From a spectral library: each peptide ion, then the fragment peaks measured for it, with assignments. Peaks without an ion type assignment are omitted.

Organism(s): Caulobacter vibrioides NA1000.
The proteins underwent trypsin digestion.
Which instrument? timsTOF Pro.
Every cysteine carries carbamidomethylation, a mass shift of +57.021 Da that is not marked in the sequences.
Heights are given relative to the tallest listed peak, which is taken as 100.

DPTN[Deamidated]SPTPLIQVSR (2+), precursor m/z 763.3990
1) (211.1447,3) <internal PL>
2) (296.1233,5) <b3-H2O>
3) (304.1124,6) <internal TN[Deamidated]S>
4) (314.1351,16) <b3>
5) (401.1684,9) <a4>
6) (409.2421,4) <internal PTPL>
7) (411.1483,12) <b4-H2O>
8) (429.1628,20) <b4>
9) (489.2793,4) <y4>
10) (498.1843,28) <b5-H2O>
11) (516.1908,59) <b5>
12) (549.3200,4) <y10(2+)>
13) (602.3633,10) <y5>
14) (648.3480,13) <y12-H2O(2+)>
15) (714.2943,10) <b7>
16) (795.4742,3) <y7-NH3>
17) (812.4967,33) <y7>
18) (1010.6000,100) <y9>
19) (1037.5199,3) <b10>
20) (1212.6694,31) <y11>
21) (1313.7131,8) <y12>
22) (1410.7604,26) <y13>
23) (1525.7845,97) <precursor>
Estimated confidence: confident

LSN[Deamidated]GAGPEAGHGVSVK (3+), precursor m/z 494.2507
1) (244.1284,10) <internal GVS>
2) (313.6877,9) <y6(2+)>
3) (333.2163,49) <y3>
4) (373.1737,12) <b4>
5) (489.3015,19) <y5>
6) (574.7993,9) <y13-NH3(2+)>
7) (583.2983,16) <y13(2+)>
8) (631.8209,15) <y14-H2O(2+)>
9) (683.3838,39) <y7>
10) (684.3297,14) <y15(2+)>
11) (684.8286,19) <y15(2+) iso1>
12) (754.4215,42) <y8>
13) (980.5143,15) <y10>
14) (1037.5410,100) <y11>
Estimated confidence: fairly confident